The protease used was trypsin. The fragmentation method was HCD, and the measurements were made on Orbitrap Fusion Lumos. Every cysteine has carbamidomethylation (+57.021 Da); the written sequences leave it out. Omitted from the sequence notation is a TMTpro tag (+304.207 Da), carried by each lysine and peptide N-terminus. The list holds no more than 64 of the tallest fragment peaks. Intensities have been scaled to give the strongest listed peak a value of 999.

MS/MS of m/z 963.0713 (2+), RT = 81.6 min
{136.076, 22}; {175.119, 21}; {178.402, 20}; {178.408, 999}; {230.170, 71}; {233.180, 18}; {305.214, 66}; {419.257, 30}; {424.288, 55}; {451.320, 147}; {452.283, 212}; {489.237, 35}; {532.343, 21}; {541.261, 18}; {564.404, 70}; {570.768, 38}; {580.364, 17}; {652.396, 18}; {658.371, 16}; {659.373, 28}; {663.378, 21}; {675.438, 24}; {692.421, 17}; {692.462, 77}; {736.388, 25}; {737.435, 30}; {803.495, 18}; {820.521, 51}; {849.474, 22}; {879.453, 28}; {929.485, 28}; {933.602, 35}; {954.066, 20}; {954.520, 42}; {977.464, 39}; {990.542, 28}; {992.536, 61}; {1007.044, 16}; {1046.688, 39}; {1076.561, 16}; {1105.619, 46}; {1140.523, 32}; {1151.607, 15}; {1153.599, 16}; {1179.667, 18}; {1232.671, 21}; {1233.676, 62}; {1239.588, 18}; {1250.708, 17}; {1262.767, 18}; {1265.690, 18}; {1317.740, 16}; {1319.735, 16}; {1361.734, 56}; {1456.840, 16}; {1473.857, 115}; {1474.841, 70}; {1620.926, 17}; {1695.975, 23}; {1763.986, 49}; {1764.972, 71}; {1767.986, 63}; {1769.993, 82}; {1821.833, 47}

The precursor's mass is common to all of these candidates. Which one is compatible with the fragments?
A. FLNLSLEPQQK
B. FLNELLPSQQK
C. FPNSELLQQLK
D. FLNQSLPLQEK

C, that is, FPNSELLQQLK.

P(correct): 99%
Assignments: intact tag 305.214; a1 424.288; y1 451.320; b1 452.283; PNSEL internal 541.261; y2 564.404; b3 663.378; y3-NH3 675.438; y3 692.462; y10 2+ 737.435; y4-NH3 803.495; y4 820.521; b5 879.453; y5 933.602; prec-H2O 2+ 954.066; b6 992.536; y6 1046.688; b7 1105.619; b8 1233.676; y8 1262.767; b9 1361.734; y10 1473.857